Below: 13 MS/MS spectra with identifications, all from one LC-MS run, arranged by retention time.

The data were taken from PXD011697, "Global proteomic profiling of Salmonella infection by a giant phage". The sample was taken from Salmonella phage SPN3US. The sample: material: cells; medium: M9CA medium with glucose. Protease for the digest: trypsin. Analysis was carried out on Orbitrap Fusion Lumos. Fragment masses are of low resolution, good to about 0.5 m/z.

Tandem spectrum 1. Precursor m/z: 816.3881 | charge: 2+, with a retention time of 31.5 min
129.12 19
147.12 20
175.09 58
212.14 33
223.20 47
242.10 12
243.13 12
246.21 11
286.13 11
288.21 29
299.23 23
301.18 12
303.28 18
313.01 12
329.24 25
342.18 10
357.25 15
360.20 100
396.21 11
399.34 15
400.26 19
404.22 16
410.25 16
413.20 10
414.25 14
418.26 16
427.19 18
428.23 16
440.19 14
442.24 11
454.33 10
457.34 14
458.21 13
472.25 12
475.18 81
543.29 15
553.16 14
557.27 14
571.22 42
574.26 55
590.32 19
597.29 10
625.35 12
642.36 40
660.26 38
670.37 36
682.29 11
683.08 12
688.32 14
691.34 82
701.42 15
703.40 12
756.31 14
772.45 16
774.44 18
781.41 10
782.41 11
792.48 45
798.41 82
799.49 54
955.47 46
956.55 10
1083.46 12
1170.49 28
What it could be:
1. SYPNSQYTTDATKR, high, 99%
Mods: none; Mass error: +1.8 ppm; Explained intensity: 34%
Explained peaks: [(175.09, "y1"), (223.20, "a2"), (286.13, "y2-NH3"), (303.28, "y2"), (404.22, "y3"), (475.18, "y4"), (590.32, "y5"), (660.26, "b6-NH3"), (691.34, "y6"), (774.44, "y7-H2O"), (792.48, "y7"), (955.47, "y8"), (956.55, "y8 M+1"), (1083.46, "y9"), (1170.49, "y10")]

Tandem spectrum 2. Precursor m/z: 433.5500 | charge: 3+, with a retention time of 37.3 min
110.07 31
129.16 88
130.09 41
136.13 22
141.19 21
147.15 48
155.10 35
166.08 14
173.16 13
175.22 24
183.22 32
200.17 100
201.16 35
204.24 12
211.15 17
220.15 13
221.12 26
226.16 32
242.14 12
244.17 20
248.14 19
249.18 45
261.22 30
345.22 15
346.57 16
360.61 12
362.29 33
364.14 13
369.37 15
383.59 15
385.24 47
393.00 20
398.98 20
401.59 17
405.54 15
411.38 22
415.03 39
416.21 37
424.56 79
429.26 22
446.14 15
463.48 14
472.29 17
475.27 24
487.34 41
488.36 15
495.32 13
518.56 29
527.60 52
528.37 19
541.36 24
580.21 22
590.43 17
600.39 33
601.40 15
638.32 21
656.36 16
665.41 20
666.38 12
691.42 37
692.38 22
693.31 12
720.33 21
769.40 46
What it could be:
1. NIQDHTDLTNK, high, 99%
Mods: none; Mass error: +1.5 ppm; Explained intensity: 30%
Explained peaks: [(110.07, "immonium H"), (129.16, "y1-H2O"), (147.15, "y1"), (200.17, "a2"), (211.15, "b2-NH3"), (244.17, "y2-NH3"), (261.22, "y2"), (345.22, "y3-NH3"), (362.29, "y3"), (415.03, "y7++"), (472.29, "y8++"), (475.27, "y4"), (590.43, "y5"), (691.42, "y6")]

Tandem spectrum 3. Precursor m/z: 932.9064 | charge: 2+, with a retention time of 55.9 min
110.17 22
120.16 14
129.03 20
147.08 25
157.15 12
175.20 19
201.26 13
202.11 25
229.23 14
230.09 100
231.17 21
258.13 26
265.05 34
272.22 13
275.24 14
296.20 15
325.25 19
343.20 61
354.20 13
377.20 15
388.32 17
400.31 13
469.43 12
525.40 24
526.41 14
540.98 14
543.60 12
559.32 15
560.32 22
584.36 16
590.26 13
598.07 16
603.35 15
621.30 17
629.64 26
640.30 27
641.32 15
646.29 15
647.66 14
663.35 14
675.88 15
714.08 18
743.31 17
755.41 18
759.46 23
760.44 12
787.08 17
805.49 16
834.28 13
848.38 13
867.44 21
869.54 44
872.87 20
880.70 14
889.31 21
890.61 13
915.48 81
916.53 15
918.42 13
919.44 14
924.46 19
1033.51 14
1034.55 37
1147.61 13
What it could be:
1. NDINDM[+15.9949]IDYDDHLQK, high, 99%
Mods: oxidation on M6; Mass error: +2.0 ppm; Explained intensity: 33%
Explained peaks: [(110.17, "immonium H"), (147.08, "y1"), (202.11, "a2"), (230.09, "b2"), (258.13, "y2-NH3"), (275.24, "y2"), (325.25, "b3-H2O"), (343.20, "b3"), (388.32, "y3"), (525.40, "y4"), (640.30, "y5"), (641.32, "y5 M+1"), (755.41, "y6"), (918.42, "y7"), (919.44, "a8"), (1033.51, "y8")]

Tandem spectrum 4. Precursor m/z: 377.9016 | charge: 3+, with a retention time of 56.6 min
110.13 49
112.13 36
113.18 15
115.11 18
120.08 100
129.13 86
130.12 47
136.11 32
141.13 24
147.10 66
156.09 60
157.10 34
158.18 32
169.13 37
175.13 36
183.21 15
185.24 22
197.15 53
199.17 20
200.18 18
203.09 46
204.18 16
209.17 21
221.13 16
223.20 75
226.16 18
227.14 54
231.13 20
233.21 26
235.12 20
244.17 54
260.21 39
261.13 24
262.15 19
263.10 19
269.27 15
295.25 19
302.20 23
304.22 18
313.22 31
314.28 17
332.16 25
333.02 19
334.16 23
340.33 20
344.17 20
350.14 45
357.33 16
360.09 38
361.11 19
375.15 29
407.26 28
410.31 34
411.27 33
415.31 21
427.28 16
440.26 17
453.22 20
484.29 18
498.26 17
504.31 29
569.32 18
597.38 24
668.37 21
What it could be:
1. KAINANLFLK, high, 99%
Mods: none; Mass error: +1.6 ppm; Explained intensity: 22%; Protein: Uncharacterized protein (SPN3US_0032, G5DEC5)
Explained peaks: [(120.08, "immonium F"), (129.13, "y1-H2O"), (147.10, "y1"), (260.21, "y2"), (295.25, "b3-H2O"), (313.22, "b3"), (407.26, "y3"), (410.31, "y7++"), (427.28, "b4"), (498.26, "b5")]

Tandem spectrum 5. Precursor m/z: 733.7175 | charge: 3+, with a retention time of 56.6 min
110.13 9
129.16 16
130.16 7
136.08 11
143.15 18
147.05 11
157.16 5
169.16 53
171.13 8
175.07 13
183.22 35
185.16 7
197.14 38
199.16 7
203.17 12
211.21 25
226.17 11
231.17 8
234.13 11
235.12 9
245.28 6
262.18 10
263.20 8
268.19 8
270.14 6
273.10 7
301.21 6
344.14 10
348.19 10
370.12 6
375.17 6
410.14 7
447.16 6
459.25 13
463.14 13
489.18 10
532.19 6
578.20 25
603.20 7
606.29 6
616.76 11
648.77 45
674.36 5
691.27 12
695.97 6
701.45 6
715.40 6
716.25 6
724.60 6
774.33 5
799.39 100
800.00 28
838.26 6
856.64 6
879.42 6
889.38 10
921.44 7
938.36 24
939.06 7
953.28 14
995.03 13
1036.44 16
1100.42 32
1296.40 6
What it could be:
1. IPIYDPGRPLVNC[+57.0215]TASAAQR, fairly high, 90%
Mods: carbamidomethylation on C13; Mass error: +1.8 ppm; Explained intensity: 29%
Explained peaks: [(136.08, "immonium Y"), (157.16, "y1-H2O"), (175.07, "y1"), (183.22, "a2"), (211.21, "b2"), (459.25, "a4"), (532.19, "y5"), (603.20, "y6"), (799.39, "y15++ or b14++"), (938.36, "y17++"), (995.03, "y18++")]

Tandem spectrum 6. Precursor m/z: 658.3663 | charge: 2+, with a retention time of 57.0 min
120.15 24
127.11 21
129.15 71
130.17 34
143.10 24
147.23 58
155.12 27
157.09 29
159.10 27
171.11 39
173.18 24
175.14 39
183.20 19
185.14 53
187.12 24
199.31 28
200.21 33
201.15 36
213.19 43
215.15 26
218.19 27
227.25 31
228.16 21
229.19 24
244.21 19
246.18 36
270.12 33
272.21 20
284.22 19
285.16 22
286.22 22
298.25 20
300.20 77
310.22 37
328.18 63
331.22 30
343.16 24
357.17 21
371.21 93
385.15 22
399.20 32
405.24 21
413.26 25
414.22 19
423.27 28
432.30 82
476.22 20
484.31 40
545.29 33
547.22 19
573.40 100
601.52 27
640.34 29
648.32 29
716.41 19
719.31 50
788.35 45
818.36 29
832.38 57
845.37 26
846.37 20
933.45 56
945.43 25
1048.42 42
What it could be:
1. ADIAIIATAANGSK, high, 99%
Mods: none; Mass error: +2.8 ppm; Explained intensity: 30%
Explained peaks: [(129.15, "y1-H2O"), (147.23, "y1"), (159.10, "a2"), (187.12, "b2"), (272.21, "a3"), (300.20, "b3"), (343.16, "a4"), (371.21, "b4"), (405.24, "y4"), (476.22, "y5"), (484.31, "b5"), (547.22, "y6"), (648.32, "y7"), (719.31, "y8"), (832.38, "y9"), (945.43, "y10")]

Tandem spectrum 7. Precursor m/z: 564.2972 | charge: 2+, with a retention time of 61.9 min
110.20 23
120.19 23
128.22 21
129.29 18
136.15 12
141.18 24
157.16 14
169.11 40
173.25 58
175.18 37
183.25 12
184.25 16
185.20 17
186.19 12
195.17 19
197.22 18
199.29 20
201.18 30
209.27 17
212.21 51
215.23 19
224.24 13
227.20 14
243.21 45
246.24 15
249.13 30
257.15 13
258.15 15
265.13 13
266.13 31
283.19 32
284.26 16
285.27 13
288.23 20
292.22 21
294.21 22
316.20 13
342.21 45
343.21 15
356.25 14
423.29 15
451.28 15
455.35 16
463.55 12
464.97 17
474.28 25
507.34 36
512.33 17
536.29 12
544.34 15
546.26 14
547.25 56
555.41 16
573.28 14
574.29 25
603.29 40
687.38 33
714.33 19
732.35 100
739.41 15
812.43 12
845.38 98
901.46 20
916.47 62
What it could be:
1. NPAIEEWLR, high, 99%
Mods: none; Mass error: +2.4 ppm; Explained intensity: 39%
Explained peaks: [(157.16, "y1-H2O"), (175.18, "y1"), (212.21, "b2"), (265.13, "b3-H2O"), (266.13, "b3-NH3"), (283.19, "b3"), (288.23, "y2"), (423.29, "y6++"), (474.28, "y3"), (507.34, "y8++ or b5-H2O"), (555.41, "prec-H2O++"), (603.29, "y4"), (714.33, "y5-H2O"), (732.35, "y5"), (812.43, "a7"), (845.38, "y6"), (916.47, "y7")]

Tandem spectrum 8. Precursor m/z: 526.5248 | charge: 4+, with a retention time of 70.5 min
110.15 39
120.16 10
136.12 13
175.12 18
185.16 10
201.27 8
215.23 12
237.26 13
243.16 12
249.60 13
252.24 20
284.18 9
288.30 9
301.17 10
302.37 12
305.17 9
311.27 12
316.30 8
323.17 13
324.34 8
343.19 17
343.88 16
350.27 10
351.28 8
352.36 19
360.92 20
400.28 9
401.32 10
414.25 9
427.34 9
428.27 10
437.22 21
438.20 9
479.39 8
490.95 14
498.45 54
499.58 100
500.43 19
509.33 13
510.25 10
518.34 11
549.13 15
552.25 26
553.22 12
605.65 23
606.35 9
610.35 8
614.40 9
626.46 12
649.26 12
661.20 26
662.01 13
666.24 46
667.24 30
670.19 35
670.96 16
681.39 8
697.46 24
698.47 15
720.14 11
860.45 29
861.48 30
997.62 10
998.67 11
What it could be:
1. HNANDNVELVHYAQPLLR, high, 99%
Mods: none; Mass error: +2.1 ppm; Explained intensity: 50%
Explained peaks: [(110.15, "immonium H"), (136.12, "immonium Y"), (175.12, "y1"), (201.27, "y3++"), (288.30, "y2"), (305.17, "b3-H2O"), (323.17, "b3"), (401.32, "y3"), (437.22, "b4"), (498.45, "y4"), (499.58, "y8++"), (549.13, "y9++"), (552.25, "b5"), (553.22, "b5 M+1"), (605.65, "y10++"), (626.46, "y5"), (649.26, "b6-NH3"), (666.24, "b6"), (670.19, "y11++"), (697.46, "y6"), (860.45, "y7"), (997.62, "y8")]

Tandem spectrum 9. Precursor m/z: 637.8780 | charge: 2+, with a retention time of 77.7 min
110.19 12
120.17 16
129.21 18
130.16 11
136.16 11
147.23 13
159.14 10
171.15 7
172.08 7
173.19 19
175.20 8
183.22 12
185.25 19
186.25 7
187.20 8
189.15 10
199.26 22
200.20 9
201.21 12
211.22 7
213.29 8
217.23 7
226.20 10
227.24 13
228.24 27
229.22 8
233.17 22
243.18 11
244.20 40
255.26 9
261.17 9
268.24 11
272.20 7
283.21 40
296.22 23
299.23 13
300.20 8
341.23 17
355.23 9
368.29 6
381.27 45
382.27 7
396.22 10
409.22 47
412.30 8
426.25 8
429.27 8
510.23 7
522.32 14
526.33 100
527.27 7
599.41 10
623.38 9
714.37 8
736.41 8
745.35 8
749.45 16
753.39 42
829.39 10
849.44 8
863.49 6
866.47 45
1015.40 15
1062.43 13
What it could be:
1. [-17.0265]-QALILNLPGQPK, high, 99%
Mods: cyclisation to pyroglutamate on the N-terminus; Mass error: +1.6 ppm; Explained intensity: 49%
Explained peaks: [(129.21, "y1-H2O"), (147.23, "y1"), (183.22, "b2"), (226.20, "y2-H2O"), (227.24, "y2-NH3"), (244.20, "y2"), (268.24, "a3"), (296.22, "b3"), (355.23, "y3-NH3"), (381.27, "a4"), (409.22, "b4"), (412.30, "y4-NH3"), (429.27, "y4"), (522.32, "b5"), (526.33, "y5"), (527.27, "y5 M+1"), (736.41, "y7-NH3"), (749.45, "b7"), (753.39, "y7"), (866.47, "y8")]

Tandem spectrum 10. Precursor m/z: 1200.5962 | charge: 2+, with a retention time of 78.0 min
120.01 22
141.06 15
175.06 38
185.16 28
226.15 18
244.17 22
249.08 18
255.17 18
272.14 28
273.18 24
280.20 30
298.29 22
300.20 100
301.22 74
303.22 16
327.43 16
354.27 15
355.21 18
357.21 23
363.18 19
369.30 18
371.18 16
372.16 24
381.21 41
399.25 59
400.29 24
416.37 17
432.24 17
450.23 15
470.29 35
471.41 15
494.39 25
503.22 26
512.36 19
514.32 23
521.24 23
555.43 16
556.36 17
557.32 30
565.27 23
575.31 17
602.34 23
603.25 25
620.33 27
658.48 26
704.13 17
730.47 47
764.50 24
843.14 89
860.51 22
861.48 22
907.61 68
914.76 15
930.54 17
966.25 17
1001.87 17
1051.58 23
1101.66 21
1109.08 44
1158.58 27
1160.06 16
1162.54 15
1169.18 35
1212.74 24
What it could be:
1. LWVASTDYTGEM[+15.9949]AVSDEILKR, fairly high, 90%
Mods: oxidation on M12; Mass error: +4.2 ppm; Explained intensity: 28%
Explained peaks: [(175.06, "y1"), (272.14, "a2"), (300.20, "b2"), (303.22, "y2"), (371.18, "a3"), (381.21, "b3-H2O"), (399.25, "b3"), (416.37, "y3"), (470.29, "b4"), (471.41, "b4 M+1"), (512.36, "y4-NH3"), (557.32, "b5"), (658.48, "y5"), (860.51, "y7"), (966.25, "y17++")]

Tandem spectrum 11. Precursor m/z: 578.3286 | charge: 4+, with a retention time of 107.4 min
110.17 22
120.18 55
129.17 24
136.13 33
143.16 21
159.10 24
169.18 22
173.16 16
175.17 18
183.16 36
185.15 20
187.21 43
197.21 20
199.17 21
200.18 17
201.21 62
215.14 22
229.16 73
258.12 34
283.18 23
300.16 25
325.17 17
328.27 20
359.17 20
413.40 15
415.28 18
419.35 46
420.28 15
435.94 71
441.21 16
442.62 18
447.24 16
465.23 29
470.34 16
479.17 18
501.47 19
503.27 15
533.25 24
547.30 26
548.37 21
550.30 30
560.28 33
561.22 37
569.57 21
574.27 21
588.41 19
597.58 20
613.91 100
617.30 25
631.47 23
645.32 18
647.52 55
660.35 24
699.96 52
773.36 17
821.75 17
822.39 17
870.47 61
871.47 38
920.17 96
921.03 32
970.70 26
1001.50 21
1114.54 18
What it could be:
1. IDAATPVMLHFLMPLIKPFR, high, 99%
Mods: none; Mass error: +2.6 ppm; Explained intensity: 49%
Explained peaks: [(110.17, "immonium H"), (120.18, "immonium F"), (175.17, "y1"), (201.21, "a2"), (229.16, "b2"), (300.16, "b3"), (419.35, "y3"), (420.28, "y3 M+1"), (435.94, "y7++"), (501.47, "y8++"), (547.30, "y4"), (613.91, "y15+++"), (631.47, "y10++ or b17+++"), (647.52, "y16+++"), (660.35, "y5"), (699.96, "y11++"), (773.36, "y6"), (870.47, "y7"), (920.17, "y15++"), (970.70, "y16++"), (1001.50, "y8"), (1114.54, "y9")]

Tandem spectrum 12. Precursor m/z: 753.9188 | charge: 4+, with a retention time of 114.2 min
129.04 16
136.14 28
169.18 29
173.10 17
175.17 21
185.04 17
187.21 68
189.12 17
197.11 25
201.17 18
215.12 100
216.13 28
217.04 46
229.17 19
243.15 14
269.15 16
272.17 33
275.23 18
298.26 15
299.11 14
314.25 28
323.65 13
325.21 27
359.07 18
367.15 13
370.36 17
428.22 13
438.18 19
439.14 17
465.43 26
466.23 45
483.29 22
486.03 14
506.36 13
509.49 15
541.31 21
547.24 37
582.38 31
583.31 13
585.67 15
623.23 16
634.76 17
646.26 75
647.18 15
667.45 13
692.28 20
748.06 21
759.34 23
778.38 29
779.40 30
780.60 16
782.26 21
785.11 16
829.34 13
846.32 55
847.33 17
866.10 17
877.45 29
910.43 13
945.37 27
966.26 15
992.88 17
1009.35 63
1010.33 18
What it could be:
1. TLVPVLGVPVQSAALSGVDSLYSIVQM[+15.9949]PR, fairly high, 90%
Mods: oxidation on M27; Mass error: +3.2 ppm; Explained intensity: 41%
Explained peaks: [(136.14, "immonium Y"), (175.17, "y1"), (187.21, "a2"), (215.12, "b2"), (272.17, "y2"), (314.25, "b3"), (323.65, "y5++"), (547.24, "y4"), (646.26, "y5"), (647.18, "y5 M+1"), (759.34, "y6"), (779.40, "b8"), (780.60, "b8 M+1"), (829.34, "y7-NH3"), (846.32, "y7"), (847.33, "y7 M+1"), (1009.35, "y8"), (1010.33, "y8 M+1")]

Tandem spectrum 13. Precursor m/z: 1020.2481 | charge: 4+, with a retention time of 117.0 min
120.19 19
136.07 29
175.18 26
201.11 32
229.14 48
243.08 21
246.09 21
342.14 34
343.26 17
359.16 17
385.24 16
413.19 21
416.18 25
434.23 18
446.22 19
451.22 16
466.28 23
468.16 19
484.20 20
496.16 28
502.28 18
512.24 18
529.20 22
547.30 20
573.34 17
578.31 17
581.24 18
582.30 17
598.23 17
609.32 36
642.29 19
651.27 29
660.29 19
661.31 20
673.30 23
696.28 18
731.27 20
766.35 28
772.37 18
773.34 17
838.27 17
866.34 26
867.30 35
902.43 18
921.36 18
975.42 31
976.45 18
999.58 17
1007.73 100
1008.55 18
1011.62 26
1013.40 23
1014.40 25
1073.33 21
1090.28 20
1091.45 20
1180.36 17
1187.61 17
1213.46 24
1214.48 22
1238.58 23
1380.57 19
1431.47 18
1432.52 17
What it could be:
1. LEMEGLQYSEIPMLAGGNMPLMQQALSAVHNDYSLAR, fairly high, 90%
Mods: none; Mass error: +4.0 ppm; Explained intensity: 35%
Explained peaks: [(136.07, "immonium Y"), (175.18, "y1"), (229.14, "y2-NH3"), (243.08, "b2"), (246.09, "y2"), (342.14, "y3-NH3"), (359.16, "y3"), (446.22, "y4"), (573.34, "y10++"), (609.32, "y5"), (673.30, "b6"), (838.27, "y7"), (902.43, "y16++"), (975.42, "y8"), (976.45, "y8 M+1"), (1007.73, "y18++"), (1073.33, "y19++"), (1180.36, "b10")]